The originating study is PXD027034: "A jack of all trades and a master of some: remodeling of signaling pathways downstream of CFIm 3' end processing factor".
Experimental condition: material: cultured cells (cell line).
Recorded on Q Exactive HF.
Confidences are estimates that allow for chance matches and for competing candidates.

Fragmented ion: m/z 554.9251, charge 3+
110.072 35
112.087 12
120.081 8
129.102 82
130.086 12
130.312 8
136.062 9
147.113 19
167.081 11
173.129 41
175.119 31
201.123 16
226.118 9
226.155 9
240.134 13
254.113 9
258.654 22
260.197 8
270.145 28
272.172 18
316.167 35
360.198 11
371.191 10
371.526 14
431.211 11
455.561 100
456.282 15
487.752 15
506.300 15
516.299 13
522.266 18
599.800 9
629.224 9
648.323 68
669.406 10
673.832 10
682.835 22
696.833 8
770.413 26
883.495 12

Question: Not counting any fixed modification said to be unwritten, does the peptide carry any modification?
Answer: Yes, it has phosphorylation on S3.

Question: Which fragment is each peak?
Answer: 175.119 [y1], 360.198 [y3], 516.299 [y4], 258.654 [y4 2+], 316.167 [y5 2+], 431.211 [y7 2+], 487.752 [y8 2+], 599.800 [y10 2+], 648.323 [y11 2+], 201.123 [b2], 682.835 [y12-H3PO4 2+], 270.145 [b3-H3PO4], 173.129 [a2], 522.266 [precursor-H3PO4 3+], 110.072 [H immonium], 112.087 [R-NH3 immonium]

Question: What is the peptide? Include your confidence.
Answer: SLS[Phospho]PSHLTEDRQGR
Estimated confidence: 99%

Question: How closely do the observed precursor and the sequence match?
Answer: m/z (calc) = 554.9247; error = +0.7 ppm.